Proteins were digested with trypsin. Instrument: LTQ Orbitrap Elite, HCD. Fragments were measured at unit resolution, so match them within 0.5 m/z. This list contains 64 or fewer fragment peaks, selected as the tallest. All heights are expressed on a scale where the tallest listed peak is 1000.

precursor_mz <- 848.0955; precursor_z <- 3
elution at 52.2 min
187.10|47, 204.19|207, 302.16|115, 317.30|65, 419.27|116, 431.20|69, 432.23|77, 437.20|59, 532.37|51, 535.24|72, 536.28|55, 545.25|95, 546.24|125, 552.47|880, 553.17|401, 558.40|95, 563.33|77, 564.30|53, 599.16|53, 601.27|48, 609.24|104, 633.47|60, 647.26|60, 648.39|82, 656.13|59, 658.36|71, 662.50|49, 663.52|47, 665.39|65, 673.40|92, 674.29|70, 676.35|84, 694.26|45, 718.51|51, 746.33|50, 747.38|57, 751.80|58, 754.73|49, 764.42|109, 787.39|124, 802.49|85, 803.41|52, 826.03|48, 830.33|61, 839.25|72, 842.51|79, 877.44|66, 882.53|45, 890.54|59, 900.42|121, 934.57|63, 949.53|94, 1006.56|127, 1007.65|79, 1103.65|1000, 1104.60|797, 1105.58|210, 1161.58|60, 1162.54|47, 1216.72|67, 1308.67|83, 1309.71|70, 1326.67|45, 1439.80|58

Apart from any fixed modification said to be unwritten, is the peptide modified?
No modification to report.

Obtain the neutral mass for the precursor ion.
2541.265 Da, from (m/z − 1.00728) × 3.

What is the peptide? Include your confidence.
GEDYSLVIGSGTFIPGFEDQLIGK [99%]

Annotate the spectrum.
187.10 b2; 204.19 y2; 302.16 b3; 317.30 y3; 437.20 a4; 552.47 y10²⁺; 558.40 y5; 609.24 y11²⁺; 647.26 b6-H2O; 665.39 b6; 673.40 y6; 746.33 b7-H2O; 764.42 b7; 802.49 y7; 803.41 y7 isotope; 877.44 b8; 934.57 b9; 949.53 y8; 1006.56 y9; 1007.65 y9 isotope; 1103.65 y10; 1104.60 y10 isotope; 1216.72 y11; 1308.67 b13-H2O; 1309.71 b13-H2O isotope; 1326.67 b13; 1439.80 b14

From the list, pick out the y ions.
y2, y3, y5, y6, y7, y8, y9, y10 and y11.